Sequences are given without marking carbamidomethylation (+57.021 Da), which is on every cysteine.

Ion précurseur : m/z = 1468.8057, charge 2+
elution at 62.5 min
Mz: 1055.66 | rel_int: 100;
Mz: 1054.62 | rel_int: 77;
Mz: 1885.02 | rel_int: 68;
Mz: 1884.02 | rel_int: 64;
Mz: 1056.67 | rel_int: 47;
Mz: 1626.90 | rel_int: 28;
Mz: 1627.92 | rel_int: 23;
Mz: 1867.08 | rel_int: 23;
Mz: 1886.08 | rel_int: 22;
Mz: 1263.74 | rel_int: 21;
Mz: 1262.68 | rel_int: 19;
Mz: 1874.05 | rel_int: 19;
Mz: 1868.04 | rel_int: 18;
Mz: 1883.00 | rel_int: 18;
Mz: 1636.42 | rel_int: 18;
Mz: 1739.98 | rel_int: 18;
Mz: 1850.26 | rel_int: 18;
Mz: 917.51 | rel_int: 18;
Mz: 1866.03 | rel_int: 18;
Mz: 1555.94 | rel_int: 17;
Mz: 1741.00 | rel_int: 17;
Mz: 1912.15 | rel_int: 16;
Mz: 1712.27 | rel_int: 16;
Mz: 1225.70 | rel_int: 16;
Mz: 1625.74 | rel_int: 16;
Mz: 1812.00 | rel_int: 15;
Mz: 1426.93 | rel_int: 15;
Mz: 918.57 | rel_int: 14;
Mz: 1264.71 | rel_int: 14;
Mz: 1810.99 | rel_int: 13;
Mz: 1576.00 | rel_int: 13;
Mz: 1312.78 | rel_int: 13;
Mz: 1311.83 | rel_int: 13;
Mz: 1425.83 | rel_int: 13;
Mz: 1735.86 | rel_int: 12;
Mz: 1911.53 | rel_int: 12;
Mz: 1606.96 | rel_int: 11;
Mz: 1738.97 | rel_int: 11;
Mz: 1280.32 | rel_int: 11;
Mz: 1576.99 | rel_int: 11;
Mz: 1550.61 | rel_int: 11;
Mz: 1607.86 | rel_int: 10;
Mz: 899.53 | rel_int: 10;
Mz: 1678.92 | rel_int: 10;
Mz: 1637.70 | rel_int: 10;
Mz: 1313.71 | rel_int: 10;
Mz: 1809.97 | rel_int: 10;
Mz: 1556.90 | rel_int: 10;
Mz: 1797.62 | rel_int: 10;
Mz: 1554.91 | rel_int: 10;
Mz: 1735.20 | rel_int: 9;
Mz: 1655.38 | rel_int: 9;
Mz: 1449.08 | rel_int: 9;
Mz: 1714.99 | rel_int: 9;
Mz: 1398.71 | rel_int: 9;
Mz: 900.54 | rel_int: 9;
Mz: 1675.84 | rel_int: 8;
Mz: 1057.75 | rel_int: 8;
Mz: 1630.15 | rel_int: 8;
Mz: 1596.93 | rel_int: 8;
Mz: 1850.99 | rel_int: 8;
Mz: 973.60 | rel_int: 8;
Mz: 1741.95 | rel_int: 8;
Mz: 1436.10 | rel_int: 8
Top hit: TFADALQAVPLALAENSGLPPIESLTAVK (90%)
Intensity explained: 22% | Backbone bonds with an ion: 6 of 28 | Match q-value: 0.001 | Source protein: T-complex protein 1 subunit epsilon (CHLRE_03g156750v5, A8J7J2) | Position in protein: 446-474 | Neutral mass: 2935.597 Da
Peaks accounted for:
* 1054.62 = y10
* 1425.83 = y14
* 1554.91 = y15
* 1738.97 = y17
* 1809.97 = y18
* 917.51 = b9
* 1883.00 = b19
* 899.53 = b9-H2O
* 1866.03 = b19-NH3
* 1311.83 = y13 or b13
* 1625.74 = y16 or b16
* 1810.99 = y18+i
* 1867.08 = b19-NH3+i

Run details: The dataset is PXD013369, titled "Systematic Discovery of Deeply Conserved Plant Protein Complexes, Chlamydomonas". The sample originates from Chlamydomonas reinhardtii. The sample: run type: fraction series; material: whole cells; fraction: 50. The proteins had been digested by trypsin. Fragmentation = CID. Fragment masses are of low resolution, good to about 0.5 m/z.